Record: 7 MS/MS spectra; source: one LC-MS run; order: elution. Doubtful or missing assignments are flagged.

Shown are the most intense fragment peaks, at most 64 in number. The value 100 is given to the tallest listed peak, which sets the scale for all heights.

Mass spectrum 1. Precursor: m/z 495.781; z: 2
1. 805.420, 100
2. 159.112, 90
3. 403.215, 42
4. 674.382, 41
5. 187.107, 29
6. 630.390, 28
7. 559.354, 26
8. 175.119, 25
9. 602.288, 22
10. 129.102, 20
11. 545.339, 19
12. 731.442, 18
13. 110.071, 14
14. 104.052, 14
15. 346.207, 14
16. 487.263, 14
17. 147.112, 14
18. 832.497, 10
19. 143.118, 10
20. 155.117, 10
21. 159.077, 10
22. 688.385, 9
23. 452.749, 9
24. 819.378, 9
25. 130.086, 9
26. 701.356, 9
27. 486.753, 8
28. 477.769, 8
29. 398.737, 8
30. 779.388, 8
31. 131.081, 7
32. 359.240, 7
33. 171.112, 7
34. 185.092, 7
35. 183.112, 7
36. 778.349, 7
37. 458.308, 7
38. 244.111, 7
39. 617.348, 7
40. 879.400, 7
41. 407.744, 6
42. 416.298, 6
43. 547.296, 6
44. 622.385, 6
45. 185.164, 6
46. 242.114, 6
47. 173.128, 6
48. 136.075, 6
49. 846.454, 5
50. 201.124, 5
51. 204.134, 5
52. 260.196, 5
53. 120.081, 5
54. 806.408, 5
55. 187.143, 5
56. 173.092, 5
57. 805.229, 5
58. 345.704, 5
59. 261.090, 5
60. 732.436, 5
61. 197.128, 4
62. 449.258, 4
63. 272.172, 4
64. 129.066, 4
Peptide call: GTTTATVLAR (0.99)
Bonds covered: 7 of 9 | Peptide ends: one end was not made by the enzyme
Labelled peaks:
1. 805.420, 100 ?
2. 159.112, 90 ?
3. 403.215, 42 ?
4. 674.382, 41 ?
5. 187.107, 29 ?
6. 630.390, 28 y6
7. 559.354, 26 y5
8. 175.119, 25 y1
9. 602.288, 22 ?
10. 129.102, 20 ?
11. 545.339, 19 ?
12. 731.442, 18 y7
13. 110.071, 14 ?
14. 104.052, 14 ?
15. 346.207, 14 ?
16. 487.263, 14 ?
17. 147.112, 14 ?
18. 832.497, 10 y8
19. 143.118, 10 ?
20. 155.117, 10 ?
21. 159.077, 10 b2
22. 688.385, 9 ?
23. 452.749, 9 ?
24. 819.378, 9 ?
25. 130.086, 9 ?
26. 701.356, 9 ?
27. 486.753, 8 ?
28. 477.769, 8 ?
29. 398.737, 8 ?
30. 779.388, 8 ?
31. 131.081, 7 a2
32. 359.240, 7 y3
33. 171.112, 7 ?
34. 185.092, 7 ?
35. 183.112, 7 ?
36. 778.349, 7 ?
37. 458.308, 7 y4
38. 244.111, 7 ?
39. 617.348, 7 ?
40. 879.400, 7 ?
41. 407.744, 6 y8-H2O(2+)
42. 416.298, 6 ?
43. 547.296, 6 ?
44. 622.385, 6 ?
45. 185.164, 6 ?
46. 242.114, 6 b3-H2O
47. 173.128, 6 ?
48. 136.075, 6 ?
49. 846.454, 5 ?
50. 201.124, 5 ?
51. 204.134, 5 ?
52. 260.196, 5 ?
53. 120.081, 5 ?
54. 806.408, 5 ?
55. 187.143, 5 ?
56. 173.092, 5 ?
57. 805.229, 5 ?
58. 345.704, 5 ?
59. 261.090, 5 ?
60. 732.436, 5 ?
61. 197.128, 4 ?
62. 449.258, 4 ?
63. 272.172, 4 ?
64. 129.066, 4 ?

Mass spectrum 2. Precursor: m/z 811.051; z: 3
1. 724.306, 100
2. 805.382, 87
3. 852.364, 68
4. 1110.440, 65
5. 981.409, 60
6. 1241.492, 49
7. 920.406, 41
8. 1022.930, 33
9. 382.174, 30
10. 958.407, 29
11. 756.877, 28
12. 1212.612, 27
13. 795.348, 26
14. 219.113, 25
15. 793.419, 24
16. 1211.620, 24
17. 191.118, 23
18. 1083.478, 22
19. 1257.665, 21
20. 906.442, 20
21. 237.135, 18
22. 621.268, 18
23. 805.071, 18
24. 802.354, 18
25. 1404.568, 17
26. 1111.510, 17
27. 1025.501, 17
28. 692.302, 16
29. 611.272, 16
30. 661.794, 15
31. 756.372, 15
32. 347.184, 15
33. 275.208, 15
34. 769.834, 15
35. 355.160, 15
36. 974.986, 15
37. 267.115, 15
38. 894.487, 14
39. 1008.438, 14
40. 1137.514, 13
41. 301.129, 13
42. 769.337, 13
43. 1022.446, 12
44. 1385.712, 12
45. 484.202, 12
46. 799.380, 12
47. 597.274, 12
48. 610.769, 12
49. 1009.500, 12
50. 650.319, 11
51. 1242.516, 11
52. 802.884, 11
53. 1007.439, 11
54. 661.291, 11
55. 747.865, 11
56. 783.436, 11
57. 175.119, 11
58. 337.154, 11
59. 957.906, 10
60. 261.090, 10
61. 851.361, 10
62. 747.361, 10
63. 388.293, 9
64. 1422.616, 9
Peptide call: EN[-17.0265]GVTHAIDYHTTDYVDEIKK (0.55)
Labelled peaks:
1. 724.306, 100 ?
2. 805.382, 87 b8
3. 852.364, 68 ?
4. 1110.440, 65 ?
5. 981.409, 60 ?
6. 1241.492, 49 ?
7. 920.406, 41 b9
8. 1022.930, 33 ?
9. 382.174, 30 ?
10. 958.407, 29 ?
11. 756.877, 28 y12(2+) isotope
12. 1212.612, 27 ?
13. 795.348, 26 ?
14. 219.113, 25 ?
15. 793.419, 24 ?
16. 1211.620, 24 y10
17. 191.118, 23 ?
18. 1083.478, 22 b10
19. 1257.665, 21 ?
20. 906.442, 20 ?
21. 237.135, 18 ?
22. 621.268, 18 b6
23. 805.071, 18 ?
24. 802.354, 18 ?
25. 1404.568, 17 ?
26. 1111.510, 17 ?
27. 1025.501, 17 ?
28. 692.302, 16 b7
29. 611.272, 16 b11(2+) isotope
30. 661.794, 15 b12(2+) isotope
31. 756.372, 15 y12(2+)
32. 347.184, 15 ?
33. 275.208, 15 y2
34. 769.834, 15 b14(2+) isotope
35. 355.160, 15 int N[-17.0265]GVT
36. 974.986, 15 ?
37. 267.115, 15 ?
38. 894.487, 14 y7
39. 1008.438, 14 ?
40. 1137.514, 13 ?
41. 301.129, 13 ?
42. 769.337, 13 b14(2+)
43. 1022.446, 12 b18(2+)
44. 1385.712, 12 ?
45. 484.202, 12 b5
46. 799.380, 12 ?
47. 597.274, 12 ?
48. 610.769, 12 b11(2+)
49. 1009.500, 12 ?
50. 650.319, 11 ?
51. 1242.516, 11 ?
52. 802.884, 11 ?
53. 1007.439, 11 ?
54. 661.291, 11 b12(2+)
55. 747.865, 11 y12-NH3(2+)
56. 783.436, 11 ?
57. 175.119, 11 ?
58. 337.154, 11 ?
59. 957.906, 10 b17(2+)
60. 261.090, 10 ?
61. 851.361, 10 ?
62. 747.361, 10 y12-H2O(2+)
63. 388.293, 9 y3
64. 1422.616, 9 b13

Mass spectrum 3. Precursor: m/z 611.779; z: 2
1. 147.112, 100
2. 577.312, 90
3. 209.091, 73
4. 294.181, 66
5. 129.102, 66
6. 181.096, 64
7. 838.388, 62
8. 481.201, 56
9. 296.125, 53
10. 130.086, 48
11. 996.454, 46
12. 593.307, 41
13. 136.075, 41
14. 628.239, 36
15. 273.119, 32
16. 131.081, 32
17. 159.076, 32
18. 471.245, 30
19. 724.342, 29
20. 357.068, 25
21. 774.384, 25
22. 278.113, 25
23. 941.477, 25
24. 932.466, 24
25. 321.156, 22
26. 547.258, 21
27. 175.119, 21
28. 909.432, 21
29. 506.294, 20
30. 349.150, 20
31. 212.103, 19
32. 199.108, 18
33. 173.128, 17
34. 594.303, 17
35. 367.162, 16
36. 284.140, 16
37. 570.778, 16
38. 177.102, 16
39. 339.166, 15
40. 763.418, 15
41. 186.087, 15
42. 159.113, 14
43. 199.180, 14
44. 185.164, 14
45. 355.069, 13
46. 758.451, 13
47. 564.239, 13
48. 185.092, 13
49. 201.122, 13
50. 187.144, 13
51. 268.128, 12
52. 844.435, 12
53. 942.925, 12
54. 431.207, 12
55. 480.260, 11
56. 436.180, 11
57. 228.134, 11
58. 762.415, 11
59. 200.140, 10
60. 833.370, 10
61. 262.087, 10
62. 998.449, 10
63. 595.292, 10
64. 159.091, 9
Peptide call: EPSANM[+15.9949]PWFK (0.95)
Bonds covered: 9 of 9 | Peptide ends: one end was not made by the enzyme
Labelled peaks:
1. 147.112, 100 y1
2. 577.312, 90 y4
3. 209.091, 73 b2-H2O
4. 294.181, 66 y2
5. 129.102, 66 y1-H2O
6. 181.096, 64 ?
7. 838.388, 62 y6
8. 481.201, 56 b5-H2O
9. 296.125, 53 b3-H2O
10. 130.086, 48 y1-NH3
11. 996.454, 46 y8
12. 593.307, 41 ?
13. 136.075, 41 ?
14. 628.239, 36 b6-H2O
15. 273.119, 32 int SAN
16. 131.081, 32 int SA-CO
17. 159.076, 32 int SA
18. 471.245, 30 ?
19. 724.342, 29 y5
20. 357.068, 25 ?
21. 774.384, 25 ?
22. 278.113, 25 ?
23. 941.477, 25 ?
24. 932.466, 24 y8-CH4SO
25. 321.156, 22 ?
26. 547.258, 21 y9(2+)
27. 175.119, 21 ?
28. 909.432, 21 y7
29. 506.294, 20 ?
30. 349.150, 20 ?
31. 212.103, 19 ?
32. 199.108, 18 a2
33. 173.128, 17 ?
34. 594.303, 17 ?
35. 367.162, 16 b4-H2O
36. 284.140, 16 int PW
37. 570.778, 16 ?
38. 177.102, 16 ?
39. 339.166, 15 ?
40. 763.418, 15 ?
41. 186.087, 15 int AN
42. 159.113, 14 ?
43. 199.180, 14 ?
44. 185.164, 14 ?
45. 355.069, 13 ?
46. 758.451, 13 ?
47. 564.239, 13 ?
48. 185.092, 13 int PS
49. 201.122, 13 ?
50. 187.144, 13 ?
51. 268.128, 12 ?
52. 844.435, 12 ?
53. 942.925, 12 ?
54. 431.207, 12 int PWF
55. 480.260, 11 y3
56. 436.180, 11 ?
57. 228.134, 11 ?
58. 762.415, 11 ?
59. 200.140, 10 ?
60. 833.370, 10 ?
61. 262.087, 10 int NM[+15.9949]
62. 998.449, 10 ?
63. 595.292, 10 ?
64. 159.091, 9 imm. W

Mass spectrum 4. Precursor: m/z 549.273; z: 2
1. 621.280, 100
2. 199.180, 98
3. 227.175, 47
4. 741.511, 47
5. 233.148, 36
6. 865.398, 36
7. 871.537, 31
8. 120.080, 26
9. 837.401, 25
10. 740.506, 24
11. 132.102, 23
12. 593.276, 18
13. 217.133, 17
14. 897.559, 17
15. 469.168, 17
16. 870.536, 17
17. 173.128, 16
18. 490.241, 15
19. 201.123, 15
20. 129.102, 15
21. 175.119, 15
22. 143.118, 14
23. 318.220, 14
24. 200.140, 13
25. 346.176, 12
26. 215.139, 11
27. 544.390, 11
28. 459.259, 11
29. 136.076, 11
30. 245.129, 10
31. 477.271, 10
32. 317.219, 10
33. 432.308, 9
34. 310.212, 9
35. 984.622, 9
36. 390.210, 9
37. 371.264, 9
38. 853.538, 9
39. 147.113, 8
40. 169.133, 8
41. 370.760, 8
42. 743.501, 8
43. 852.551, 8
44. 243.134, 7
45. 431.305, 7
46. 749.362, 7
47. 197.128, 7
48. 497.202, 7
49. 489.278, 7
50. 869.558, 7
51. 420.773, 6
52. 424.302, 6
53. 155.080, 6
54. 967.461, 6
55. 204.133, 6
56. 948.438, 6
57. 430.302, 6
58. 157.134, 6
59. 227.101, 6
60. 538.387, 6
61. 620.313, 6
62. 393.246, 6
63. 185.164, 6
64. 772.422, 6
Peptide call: RFDAMPFTL (0.98)
Bonds covered: 4 of 8 | Peptide ends: one end was not made by the enzyme
Labelled peaks:
1. 621.280, 100 b5
2. 199.180, 98 ?
3. 227.175, 47 ?
4. 741.511, 47 ?
5. 233.148, 36 y2
6. 865.398, 36 b7
7. 871.537, 31 ?
8. 120.080, 26 imm. F
9. 837.401, 25 a7
10. 740.506, 24 ?
11. 132.102, 23 y1
12. 593.276, 18 ?
13. 217.133, 17 ?
14. 897.559, 17 ?
15. 469.168, 17 ?
16. 870.536, 17 ?
17. 173.128, 16 ?
18. 490.241, 15 b4
19. 201.123, 15 ?
20. 129.102, 15 ?
21. 175.119, 15 ?
22. 143.118, 14 ?
23. 318.220, 14 ?
24. 200.140, 13 ?
25. 346.176, 12 int PFT
26. 215.139, 11 y2-H2O
27. 544.390, 11 ?
28. 459.259, 11 y4-H2O
29. 136.076, 11 ?
30. 245.129, 10 ?
31. 477.271, 10 y4
32. 317.219, 10 ?
33. 432.308, 9 ?
34. 310.212, 9 ?
35. 984.622, 9 ?
36. 390.210, 9 ?
37. 371.264, 9 ?
38. 853.538, 9 ?
39. 147.113, 8 ?
40. 169.133, 8 ?
41. 370.760, 8 ?
42. 743.501, 8 ?
43. 852.551, 8 ?
44. 243.134, 7 ?
45. 431.305, 7 ?
46. 749.362, 7 ?
47. 197.128, 7 ?
48. 497.202, 7 ?
49. 489.278, 7 ?
50. 869.558, 7 ?
51. 420.773, 6 ?
52. 424.302, 6 ?
53. 155.080, 6 ?
54. 967.461, 6 ?
55. 204.133, 6 ?
56. 948.438, 6 b8-H2O
57. 430.302, 6 ?
58. 157.134, 6 ?
59. 227.101, 6 ?
60. 538.387, 6 ?
61. 620.313, 6 ?
62. 393.246, 6 ?
63. 185.164, 6 ?
64. 772.422, 6 ?

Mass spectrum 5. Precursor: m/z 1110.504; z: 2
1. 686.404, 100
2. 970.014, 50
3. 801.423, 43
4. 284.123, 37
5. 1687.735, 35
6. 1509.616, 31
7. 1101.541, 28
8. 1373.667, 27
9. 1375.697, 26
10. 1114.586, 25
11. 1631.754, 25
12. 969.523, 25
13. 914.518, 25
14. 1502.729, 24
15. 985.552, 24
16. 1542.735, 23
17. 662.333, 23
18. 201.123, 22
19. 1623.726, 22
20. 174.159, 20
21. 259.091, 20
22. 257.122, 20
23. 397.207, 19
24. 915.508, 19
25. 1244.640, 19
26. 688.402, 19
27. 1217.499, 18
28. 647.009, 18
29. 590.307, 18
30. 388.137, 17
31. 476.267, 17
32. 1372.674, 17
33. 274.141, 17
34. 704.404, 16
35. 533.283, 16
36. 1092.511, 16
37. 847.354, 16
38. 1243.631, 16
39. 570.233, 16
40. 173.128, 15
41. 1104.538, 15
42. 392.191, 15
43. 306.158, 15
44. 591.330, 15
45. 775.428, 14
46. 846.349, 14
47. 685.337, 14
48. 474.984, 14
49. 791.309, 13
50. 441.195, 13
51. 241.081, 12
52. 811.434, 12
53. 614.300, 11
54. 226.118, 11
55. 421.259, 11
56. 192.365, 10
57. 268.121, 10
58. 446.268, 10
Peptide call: SLEEEEEEEEALDPLGIMR at M+2 (0.99)
Bonds covered: 10 of 18
Labelled peaks:
1. 686.404, 100 y6
2. 970.014, 50 ?
3. 801.423, 43 y7
4. 284.123, 37 ?
5. 1687.735, 35 ?
6. 1509.616, 31 ?
7. 1101.541, 28 ?
8. 1373.667, 27 y12 isotope
9. 1375.697, 26 ?
10. 1114.586, 25 y10
11. 1631.754, 25 ?
12. 969.523, 25 ?
13. 914.518, 25 y8
14. 1502.729, 24 ?
15. 985.552, 24 y9
16. 1542.735, 23 ?
17. 662.333, 23 ?
18. 201.123, 22 b2
19. 1623.726, 22 ?
20. 174.159, 20 ?
21. 259.091, 20 ?
22. 257.122, 20 ?
23. 397.207, 19 int ALDP
24. 915.508, 19 ?
25. 1244.640, 19 y11 isotope
26. 688.402, 19 ?
27. 1217.499, 18 ?
28. 647.009, 18 ?
29. 590.307, 18 ?
30. 388.137, 17 int EEE
31. 476.267, 17 y4
32. 1372.674, 17 y12
33. 274.141, 17 ?
34. 704.404, 16 ?
35. 533.283, 16 ?
36. 1092.511, 16 ?
37. 847.354, 16 b7 isotope
38. 1243.631, 16 y11
39. 570.233, 16 b5-H2O
40. 173.128, 15 a2
41. 1104.538, 15 ?
42. 392.191, 15 ?
43. 306.158, 15 y2
44. 591.330, 15 ?
45. 775.428, 14 ?
46. 846.349, 14 b7
47. 685.337, 14 ?
48. 474.984, 14 ?
49. 791.309, 13 ?
50. 441.195, 13 b4-H2O
51. 241.081, 12 ?
52. 811.434, 12 ?
53. 614.300, 11 ?
54. 226.118, 11 ?
55. 421.259, 11 ?
56. 192.365, 10 ?
57. 268.121, 10 ?
58. 446.268, 10 ?

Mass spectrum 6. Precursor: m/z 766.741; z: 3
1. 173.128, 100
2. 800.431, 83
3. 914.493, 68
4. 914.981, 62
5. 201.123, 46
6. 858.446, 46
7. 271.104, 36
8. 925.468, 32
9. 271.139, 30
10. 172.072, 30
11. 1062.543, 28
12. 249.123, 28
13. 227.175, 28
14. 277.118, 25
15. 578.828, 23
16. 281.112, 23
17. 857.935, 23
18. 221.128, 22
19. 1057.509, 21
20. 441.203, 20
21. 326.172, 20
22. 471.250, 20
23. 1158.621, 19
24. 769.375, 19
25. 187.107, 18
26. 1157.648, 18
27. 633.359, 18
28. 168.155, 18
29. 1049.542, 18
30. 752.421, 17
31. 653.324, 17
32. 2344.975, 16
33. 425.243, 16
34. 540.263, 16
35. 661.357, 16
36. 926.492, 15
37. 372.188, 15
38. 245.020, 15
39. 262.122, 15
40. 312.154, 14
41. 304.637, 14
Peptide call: SLGNVIDPLDVIHGVSLQGLHD (0.90)
Bonds covered: 10 of 21 | Peptide ends: one end was not made by the enzyme
Labelled peaks:
1. 173.128, 100 a2
2. 800.431, 83 y15(2+)
3. 914.493, 68 y17(2+)
4. 914.981, 62 ?
5. 201.123, 46 b2
6. 858.446, 46 ?
7. 271.104, 36 y2
8. 925.468, 32 y9
9. 271.139, 30 int GNV
10. 172.072, 30 int GN
11. 1062.543, 28 y10
12. 249.123, 28 ?
13. 227.175, 28 ?
14. 277.118, 25 ?
15. 578.828, 23 ?
16. 281.112, 23 ?
17. 857.935, 23 y16(2+)
18. 221.128, 22 ?
19. 1057.509, 21 ?
20. 441.203, 20 y4
21. 326.172, 20 int IDP
22. 471.250, 20 b5
23. 1158.621, 19 ?
24. 769.375, 19 y7
25. 187.107, 18 int VS
26. 1157.648, 18 ?
27. 633.359, 18 ?
28. 168.155, 18 ?
29. 1049.542, 18 y20(2+)
30. 752.421, 17 ?
31. 653.324, 17 ?
32. 2344.975, 16 ?
33. 425.243, 16 ?
34. 540.263, 16 ?
35. 661.357, 16 ?
36. 926.492, 15 ?
37. 372.188, 15 b4
38. 245.020, 15 ?
39. 262.122, 15 ?
40. 312.154, 14 ?
41. 304.637, 14 ?

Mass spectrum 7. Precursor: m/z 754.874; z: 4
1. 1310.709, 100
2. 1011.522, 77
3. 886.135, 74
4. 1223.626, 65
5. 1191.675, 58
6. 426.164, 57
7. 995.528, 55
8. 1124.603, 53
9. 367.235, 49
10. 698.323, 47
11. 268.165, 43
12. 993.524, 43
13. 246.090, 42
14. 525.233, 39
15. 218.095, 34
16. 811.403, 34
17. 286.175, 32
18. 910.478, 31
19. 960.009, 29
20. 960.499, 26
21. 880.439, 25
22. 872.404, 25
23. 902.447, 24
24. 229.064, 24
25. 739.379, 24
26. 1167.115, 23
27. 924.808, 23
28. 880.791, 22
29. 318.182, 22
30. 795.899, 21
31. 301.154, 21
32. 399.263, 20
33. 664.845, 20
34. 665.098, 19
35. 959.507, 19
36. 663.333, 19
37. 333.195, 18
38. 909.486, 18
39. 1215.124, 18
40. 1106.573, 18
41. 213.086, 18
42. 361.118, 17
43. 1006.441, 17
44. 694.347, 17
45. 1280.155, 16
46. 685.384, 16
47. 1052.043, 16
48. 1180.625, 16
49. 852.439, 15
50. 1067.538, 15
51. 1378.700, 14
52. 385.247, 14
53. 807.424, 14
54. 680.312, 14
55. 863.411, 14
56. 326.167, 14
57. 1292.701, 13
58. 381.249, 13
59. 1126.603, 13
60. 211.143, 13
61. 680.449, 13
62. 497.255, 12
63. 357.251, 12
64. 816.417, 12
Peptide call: NMDPLNDNIATLLHQ[+0.9840]SSDKFVSELWK (0.35)
Labelled peaks:
1. 1310.709, 100 ?
2. 1011.522, 77 ?
3. 886.135, 74 y23(3+)
4. 1223.626, 65 y21(2+)
5. 1191.675, 58 ?
6. 426.164, 57 ?
7. 995.528, 55 y17(2+)
8. 1124.603, 53 ?
9. 367.235, 49 ?
10. 698.323, 47 ?
11. 268.165, 43 ?
12. 993.524, 43 ?
13. 246.090, 42 b2
14. 525.233, 39 ?
15. 218.095, 34 a2
16. 811.403, 34 ?
17. 286.175, 32 ?
18. 910.478, 31 ?
19. 960.009, 29 y16(2+)
20. 960.499, 26 ?
21. 880.439, 25 ?
22. 872.404, 25 ?
23. 902.447, 24 ?
24. 229.064, 24 b2-NH3
25. 739.379, 24 ?
26. 1167.115, 23 ?
27. 924.808, 23 ?
28. 880.791, 22 ?
29. 318.182, 22 ?
30. 795.899, 21 ?
31. 301.154, 21 ?
32. 399.263, 20 int IATL
33. 664.845, 20 ?
34. 665.098, 19 ?
35. 959.507, 19 ?
36. 663.333, 19 y11(2+)
37. 333.195, 18 y2
38. 909.486, 18 y15(2+)
39. 1215.124, 18 y21-NH3(2+)
40. 1106.573, 18 ?
41. 213.086, 18 ?
42. 361.118, 17 b3
43. 1006.441, 17 ?
44. 694.347, 17 ?
45. 1280.155, 16 y22(2+)
46. 685.384, 16 ?
47. 1052.043, 16 y18(2+)
48. 1180.625, 16 ?
49. 852.439, 15 ?
50. 1067.538, 15 ?
51. 1378.700, 14 ?
52. 385.247, 14 ?
53. 807.424, 14 ?
54. 680.312, 14 ?
55. 863.411, 14 ?
56. 326.167, 14 ?
57. 1292.701, 13 ?
58. 381.249, 13 ?
59. 1126.603, 13 ?
60. 211.143, 13 ?
61. 680.449, 13 ?
62. 497.255, 12 ?
63. 357.251, 12 ?
64. 816.417, 12 ?

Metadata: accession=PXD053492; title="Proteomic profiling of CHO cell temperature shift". The sample analysed here came from Cricetulus griseus. Conditions of this sample: strain: CHO-K1 (monoclonal antibody producing); material: cells; medium: SFM-II; treatment: temperature shift to 31 °C. Proteolytic enzyme: trypsin. Spectra from Orbitrap Eclipse, fragmentation method HCD.